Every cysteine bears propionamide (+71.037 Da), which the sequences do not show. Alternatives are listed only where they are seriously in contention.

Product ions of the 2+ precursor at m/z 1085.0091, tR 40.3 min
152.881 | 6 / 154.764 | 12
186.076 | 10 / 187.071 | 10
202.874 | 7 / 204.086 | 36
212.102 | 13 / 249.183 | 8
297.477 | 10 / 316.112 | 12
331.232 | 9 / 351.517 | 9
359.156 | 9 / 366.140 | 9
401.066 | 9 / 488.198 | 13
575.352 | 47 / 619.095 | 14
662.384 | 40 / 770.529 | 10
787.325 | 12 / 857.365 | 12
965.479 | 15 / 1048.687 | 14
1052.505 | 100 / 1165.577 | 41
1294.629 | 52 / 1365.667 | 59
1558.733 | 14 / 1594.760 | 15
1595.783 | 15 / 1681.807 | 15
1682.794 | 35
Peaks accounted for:
y3: 331.23
y5: 575.35
y6: 662.38
y8: 965.48
y9: 1052.51
y10: 1165.58
y11: 1294.63
y12: 1365.67
y14: 1594.76
y15: 1681.81
b4: 359.16
b5: 488.20
b3-18: 212.10
b9-18: 857.37
internal GE: 187.07
internal GEE: 316.11
Match: ATGEESTQAEISCESPFLAK
P(correct): 99%
Mods: only the fixed ones | Theoretical neutral mass: 2167.9943 Da | Intensity explained: 67% | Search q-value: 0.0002 | Species: Homo sapiens | Measured neutral mass: 2168.004 Da | Residues the ladder does not order: A1-E4, T7-Q8, C13-E14, P16-F17, L18-K20

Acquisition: Origin (species): Homo sapiens. Protein cleavage by trypsin. Note that the data were acquired on Q Exactive HF with HCD fragmentation.